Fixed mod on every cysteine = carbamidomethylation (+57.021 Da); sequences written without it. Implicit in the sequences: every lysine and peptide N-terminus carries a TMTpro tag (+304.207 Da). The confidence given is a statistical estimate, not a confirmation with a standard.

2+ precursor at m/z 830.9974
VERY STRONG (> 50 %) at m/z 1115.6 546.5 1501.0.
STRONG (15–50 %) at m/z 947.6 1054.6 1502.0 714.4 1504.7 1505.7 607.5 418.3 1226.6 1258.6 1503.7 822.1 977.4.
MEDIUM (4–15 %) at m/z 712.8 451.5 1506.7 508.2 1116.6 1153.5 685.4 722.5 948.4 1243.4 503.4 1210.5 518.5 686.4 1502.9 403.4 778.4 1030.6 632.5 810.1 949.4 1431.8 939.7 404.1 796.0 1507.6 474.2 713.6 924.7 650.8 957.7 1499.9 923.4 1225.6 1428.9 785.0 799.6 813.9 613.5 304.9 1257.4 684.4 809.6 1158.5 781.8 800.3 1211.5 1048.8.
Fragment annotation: 508.2 [y2+ +GK] | 607.5 [y3+ +V] | 722.5 [y4+ +D] | 947.6 [y6+ +PQ] | 474.2 [y6++] | 1115.6 [y8+ +PA] | 418.3 [b1+ +L] | 546.5 [b2+ +Q] | 714.4 [b4+ +PA] | 939.7 [b6+ +PQ] | 1054.6 [b7+ +D] | 1210.5 [b9+ +VG] | 1225.6 [y9-H2O+] | 1226.6 [y9-NH3+] | 613.5 [y9-H2O++] | 518.5 [a2+] | 822.1 [precursor-H2O++] | 948.4 [y6+ isotope] | 1116.6 [y8+ isotope] | 1211.5 [b9+ isotope]
First choice: LQPAPQDVGK, 0.99
PTMs: only the fixed ones; Calculated monoisotopic mass: 1659.9805 Da; Error: -0.2 ppm; Share of listed intensity explained: 49%; Bond coverage: 7 of 9; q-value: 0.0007; Protein: S-arrestin (Sag, P20443); Protein positions: 133-142; Neutral mass: 1659.980 Da; Termini: one end was not made by the enzyme

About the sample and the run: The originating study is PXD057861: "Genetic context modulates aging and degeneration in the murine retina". Taxonomy: Mus musculus. Proteomics part of a multi-omics study of retinal aging across nine genetically diverse mouse strains (C57BL/6J, 129S1/SvImJ, NZO/HlLtJ, WSB/EiJ, CAST/EiJ, PWK/PhJ, NOD/ShiLtJ, A/J, BALB/cJ) at 4, 12 and 18+ months in both sexes. Retinal samples were randomized into TMTpro 16-plex multiplexes with a pooled carrier channel, so each run mixes strains and ages. Sample details: material: retina; mixed conditions: nine mouse strains at 4, 12 and 18 months, both sexes, plus pooled carrier channel. Peptides were generated by digestion with trypsin. The measurements used Orbitrap Eclipse as the mass spectrometer and CID for fragmentation. Fragment masses are of low resolution, good to about 0.5 m/z.